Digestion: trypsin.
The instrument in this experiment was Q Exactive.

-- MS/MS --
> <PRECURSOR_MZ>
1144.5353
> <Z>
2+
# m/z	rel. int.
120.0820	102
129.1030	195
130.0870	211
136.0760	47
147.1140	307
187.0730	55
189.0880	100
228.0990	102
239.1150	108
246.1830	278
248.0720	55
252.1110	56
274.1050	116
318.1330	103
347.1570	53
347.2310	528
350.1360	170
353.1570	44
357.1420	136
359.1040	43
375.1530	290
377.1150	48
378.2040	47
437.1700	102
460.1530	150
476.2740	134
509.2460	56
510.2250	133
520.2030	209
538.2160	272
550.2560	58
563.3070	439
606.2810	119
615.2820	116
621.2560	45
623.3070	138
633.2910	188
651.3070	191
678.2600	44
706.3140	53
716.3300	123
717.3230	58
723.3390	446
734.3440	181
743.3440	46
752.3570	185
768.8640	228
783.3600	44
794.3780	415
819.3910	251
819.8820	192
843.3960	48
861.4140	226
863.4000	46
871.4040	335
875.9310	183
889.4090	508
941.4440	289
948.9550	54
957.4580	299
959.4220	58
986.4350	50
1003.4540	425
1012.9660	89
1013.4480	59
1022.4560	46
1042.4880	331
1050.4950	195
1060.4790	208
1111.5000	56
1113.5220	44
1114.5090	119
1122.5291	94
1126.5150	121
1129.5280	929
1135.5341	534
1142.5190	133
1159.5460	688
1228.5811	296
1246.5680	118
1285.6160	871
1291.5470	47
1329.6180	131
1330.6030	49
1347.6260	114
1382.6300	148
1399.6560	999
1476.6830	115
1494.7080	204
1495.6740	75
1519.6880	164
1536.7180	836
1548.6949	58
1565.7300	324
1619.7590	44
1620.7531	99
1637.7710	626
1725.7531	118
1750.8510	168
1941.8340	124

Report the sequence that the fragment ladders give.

The precursor has m/z 1144.5353 and charge 2+, which gives a neutral mass of 2287.056 Da.

We read the y series from the C-terminus, starting from water plus a proton (19.018):
y1 147.1140: +128.0962 = K
y2 246.1830: +99.0690 = V
y3 347.2310: +101.0480 = T
y4 476.2740: +129.0430 = E
y5 563.3070: +87.0330 = S
y6 723.3390: +160.0320 = C(+57.02)
y7 794.3780: +71.0390 = A
y8 941.4440: +147.0660 = F
y9 1042.4880: +101.0440 = T
y10 1129.5280: +87.0400 = S
y ion 1285.6160: +156.0880 = a gap, perhaps R, or G + V
y ion 1399.6560: +114.0400 = N
y ion 1536.7180: +137.0620 = H
y ion 1637.7710: +101.0530 = T
y ion 1750.8510: +113.0800 = L/I
Going from the last y ion to the whole peptide (MH+): 537.21 = a gap, not read here

b ladder, read from the N-terminal end, beginning with a proton (1.007):
b2 189.0880: +188.0807 = a gap, perhaps G + M, or S + T
b ion 375.1530: +186.0650 = a gap, perhaps W, or A + D, or E + G
b ion 538.2160: +163.0630 = Y
b ion 651.3070: +113.0910 = L/I
b ion 752.3570: +101.0500 = T
b ion 889.4090: +137.0520 = H
b ion 1003.4540: +114.0450 = N
b ion 1060.4790: +57.0250 = G
b ion 1159.5460: +99.0670 = V
b ion 1246.5680: +87.0220 = S
b ion 1347.6260: +101.0580 = T
b ion 1494.7080: +147.0820 = F
b ion 1565.7300: +71.0220 = A
b ion 1725.7531: +160.0231 = C(+57.02)
b ion 1941.8340: +216.0809 = a gap, perhaps D + T, or E + S
From the last b ion to the whole peptide (MH+ - H2O): 328.22 = a gap, not read here

Sequence with mass gaps: <188.0807><186.0650>YLTHNGVSTFAC(cam)SETVK. L stands for leucine or isoleucine, which have the same mass.

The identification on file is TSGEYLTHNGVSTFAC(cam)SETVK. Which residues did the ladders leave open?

188.0807: TS, 188.080 by calculation
186.0650: GE, 186.064 by calculation
The whole peptide comes to 2287.043 Da, against 2287.056 measured.

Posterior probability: 0.99
Identified fragments:
ion	m/z
y13	1399.6560
y10	1129.5280
y12	1285.6160
y14	1536.7180
b11	1159.5460
y15	1637.7710
precursor-H2O^2+	1135.5341
y3	347.2310
b8	889.4090
y6	723.3390
y5	563.3070
b9	1003.4540
y7	794.3780
b8-H2O	871.4040
y9	1042.4880
b15	1565.7300
y1	147.1140
y17^2+	957.4580
b4	375.1530
y8	941.4440
y2	246.1830
b5	538.2160
y15^2+	819.3910
y14^2+	768.8640
a8	861.4140
y1-NH3	130.0870
b5-H2O	520.2030
b10	1060.4790
b14	1494.7080
y1-H2O	129.1030
y19^2+	1050.4950
b6	651.3070
b6-H2O	633.2910
b7	752.3570
y16^2+	875.9310
b7-H2O	734.3440
int(GEY)	350.1360
y16	1750.8510
y14-NH3	1519.6880
y13-NH3	1382.6300
a6	623.3070
b4-H2O	357.1420
y4	476.2740
b11-NH3	1142.5190
a5	510.2250
b13-H2O	1329.6180
b18	1941.8340
y11-NH3^2+	606.2810
b16	1725.7531
b12	1246.5680
int(SGE)	274.1050
b12-NH3^2+	615.2820
b14-H2O	1476.6830
b13	1347.6260
int(TH)	239.1150
int(SET)	318.1330
int(SGEY)	437.1700
imm F	120.0820
b3-H2O	228.0990
b2	189.0880
y15-NH3	1620.7531
b15-NH3	1548.6949
int(HN)	252.1110
int(GE)	187.0730
int(C(cam)S)	248.0720
y17-NH3^2+	948.9550
y6-NH3	706.3140
a4	347.1570
b9-NH3	986.4350
b13-NH3	1330.6030
int(C(cam)SE)	377.1150
imm Y	136.0760
int(YLT)	378.2040
y15-H2O	1619.7590
int(THN)	353.1570
int(C(cam)SE-H2O)	359.1040